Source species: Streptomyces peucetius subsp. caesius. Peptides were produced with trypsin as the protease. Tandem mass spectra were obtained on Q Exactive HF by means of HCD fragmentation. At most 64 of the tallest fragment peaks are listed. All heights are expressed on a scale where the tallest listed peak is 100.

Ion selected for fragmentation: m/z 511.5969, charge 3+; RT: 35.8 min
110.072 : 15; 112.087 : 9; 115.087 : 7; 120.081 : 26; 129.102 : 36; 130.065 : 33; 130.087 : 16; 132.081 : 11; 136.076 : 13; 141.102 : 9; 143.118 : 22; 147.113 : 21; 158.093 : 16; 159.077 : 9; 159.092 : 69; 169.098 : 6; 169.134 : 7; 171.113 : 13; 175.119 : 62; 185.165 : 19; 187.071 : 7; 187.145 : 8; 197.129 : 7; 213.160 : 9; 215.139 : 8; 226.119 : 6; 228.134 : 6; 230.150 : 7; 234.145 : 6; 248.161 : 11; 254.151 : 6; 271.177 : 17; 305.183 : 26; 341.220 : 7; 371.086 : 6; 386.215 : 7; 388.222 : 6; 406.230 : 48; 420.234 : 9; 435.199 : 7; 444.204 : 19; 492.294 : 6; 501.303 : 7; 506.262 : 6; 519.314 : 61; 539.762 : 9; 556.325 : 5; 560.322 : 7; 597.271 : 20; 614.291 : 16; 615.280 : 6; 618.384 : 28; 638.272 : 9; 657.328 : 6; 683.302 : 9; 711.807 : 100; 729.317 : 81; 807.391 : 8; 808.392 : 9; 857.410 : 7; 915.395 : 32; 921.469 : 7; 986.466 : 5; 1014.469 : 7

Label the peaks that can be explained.
y1 147.113, y2 248.161, y3 305.183, y4 406.230, y5 519.314, y6 618.384, b2 171.113, b6 614.291, b7 729.317, b8 915.395, b9 1014.469, y1-18 129.102, y1-17 130.087, y2-18 230.150, y4-18 388.222, y5-18 501.303, a2 143.118, a9 986.466, int TG 159.077, int VI-28 185.165, int IT-28 187.145, int IT-18 197.129, int VI 213.160, int IT 215.139, immonium R-17 112.087, immonium W 159.092

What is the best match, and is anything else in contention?
AVRDGDDWVITGTK [99%]